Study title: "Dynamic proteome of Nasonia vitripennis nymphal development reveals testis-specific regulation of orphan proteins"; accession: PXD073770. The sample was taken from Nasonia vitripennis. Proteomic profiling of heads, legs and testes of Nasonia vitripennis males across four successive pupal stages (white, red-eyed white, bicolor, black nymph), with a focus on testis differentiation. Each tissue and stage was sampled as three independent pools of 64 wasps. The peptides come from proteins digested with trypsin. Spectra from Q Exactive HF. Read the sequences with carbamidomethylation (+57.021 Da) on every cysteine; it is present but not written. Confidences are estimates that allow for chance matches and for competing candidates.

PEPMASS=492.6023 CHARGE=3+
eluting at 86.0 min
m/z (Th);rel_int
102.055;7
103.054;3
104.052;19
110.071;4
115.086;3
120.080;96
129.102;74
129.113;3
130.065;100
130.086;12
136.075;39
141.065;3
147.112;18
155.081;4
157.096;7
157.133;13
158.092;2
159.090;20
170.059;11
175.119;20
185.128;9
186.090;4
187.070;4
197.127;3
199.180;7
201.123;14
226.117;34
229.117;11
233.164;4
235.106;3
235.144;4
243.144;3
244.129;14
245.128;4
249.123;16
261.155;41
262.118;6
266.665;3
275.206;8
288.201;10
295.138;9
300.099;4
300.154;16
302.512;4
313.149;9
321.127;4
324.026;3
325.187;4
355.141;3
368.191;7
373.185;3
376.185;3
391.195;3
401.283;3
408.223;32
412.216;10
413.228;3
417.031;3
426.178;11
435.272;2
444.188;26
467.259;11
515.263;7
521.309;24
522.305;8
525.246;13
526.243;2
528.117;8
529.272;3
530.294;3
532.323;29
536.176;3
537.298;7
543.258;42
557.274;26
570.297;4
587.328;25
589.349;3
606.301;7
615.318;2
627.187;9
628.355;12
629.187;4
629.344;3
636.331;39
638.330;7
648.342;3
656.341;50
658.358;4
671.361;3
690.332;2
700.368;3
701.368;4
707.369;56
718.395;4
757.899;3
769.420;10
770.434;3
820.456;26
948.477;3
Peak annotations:
104.052 M immonium
120.080 F immonium
129.102 y1-H2O
130.086 y1-NH3
147.112 y1
155.081 int. PG
157.133 int. LA-CO
185.128 int. LA
187.070 int. AD
197.127 b2
201.123 int. DL-CO
226.117 int. PGA
229.117 int. DL
243.144 y2-H2O
244.129 y2-NH3
261.155 y2
262.118 int. FN
300.154 int. LAD
313.149 int. PGAS
325.187 b4
376.185 int. DLF
391.195 y3-NH3
408.223 y3
412.216 b5
444.188 int. PGASM
515.263 a6
521.309 y4
525.246 b6-H2O
543.258 b6
557.274 int. PGASMI
636.331 y5
638.330 b7-H2O
656.341 b7
707.369 y6
769.420 b8
820.456 y7
Peptide: VPGASMILADLFNK, 99%
Molecular formula: C67H110N16O19S
Precursor error: -0.2 ppm
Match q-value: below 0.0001
Precursor neutral mass: 1474.785 Da